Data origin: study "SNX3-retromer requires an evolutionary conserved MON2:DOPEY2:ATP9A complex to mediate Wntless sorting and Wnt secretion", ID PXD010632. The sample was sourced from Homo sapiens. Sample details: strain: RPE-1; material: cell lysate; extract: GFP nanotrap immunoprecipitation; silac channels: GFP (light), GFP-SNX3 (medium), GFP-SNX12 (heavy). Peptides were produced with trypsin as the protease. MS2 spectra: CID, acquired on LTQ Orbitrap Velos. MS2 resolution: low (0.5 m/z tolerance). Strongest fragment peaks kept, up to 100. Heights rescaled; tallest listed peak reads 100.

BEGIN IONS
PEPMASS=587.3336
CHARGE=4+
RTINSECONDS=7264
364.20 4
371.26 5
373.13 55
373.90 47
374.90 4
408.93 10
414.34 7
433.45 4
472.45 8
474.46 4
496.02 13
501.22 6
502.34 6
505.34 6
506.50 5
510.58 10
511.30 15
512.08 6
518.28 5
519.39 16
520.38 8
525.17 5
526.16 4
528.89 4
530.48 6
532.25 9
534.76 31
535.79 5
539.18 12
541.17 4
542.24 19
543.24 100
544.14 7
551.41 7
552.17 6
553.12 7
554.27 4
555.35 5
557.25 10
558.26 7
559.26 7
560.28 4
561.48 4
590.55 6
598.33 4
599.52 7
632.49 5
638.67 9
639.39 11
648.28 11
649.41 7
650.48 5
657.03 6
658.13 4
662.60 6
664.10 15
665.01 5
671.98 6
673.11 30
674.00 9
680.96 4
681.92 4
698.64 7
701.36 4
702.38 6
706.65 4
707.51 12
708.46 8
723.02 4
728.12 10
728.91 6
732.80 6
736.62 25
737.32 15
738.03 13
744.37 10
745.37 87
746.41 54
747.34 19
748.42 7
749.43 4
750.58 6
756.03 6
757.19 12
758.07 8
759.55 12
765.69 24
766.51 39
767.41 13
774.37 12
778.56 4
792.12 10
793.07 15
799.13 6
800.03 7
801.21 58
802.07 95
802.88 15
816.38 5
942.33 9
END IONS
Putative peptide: ESK(+4)K(+4)EDLVFIFWAPESAPLK(+4) - 0.98
Mods: a SILAC label on K3, a SILAC label on K4 and a SILAC label on K20
Theoretical neutral mass: 2345.3061 Da
Error: -0.3 ppm
Intensity explained: 36%
Bonds covered: 6 of 19
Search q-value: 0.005
Identified fragments: 373.13 [y7²⁺]; 408.93 [y8²⁺]; 519.39 [y5]; 534.76 [b13³⁺]; 543.24 [b9²⁺]; 648.28 [y6]; 664.10 [b11-H2O²⁺]; 673.11 [b11²⁺]; 745.37 [y7]; 746.41 [y7 13C]; 801.21 [b13²⁺]; 816.38 [y8]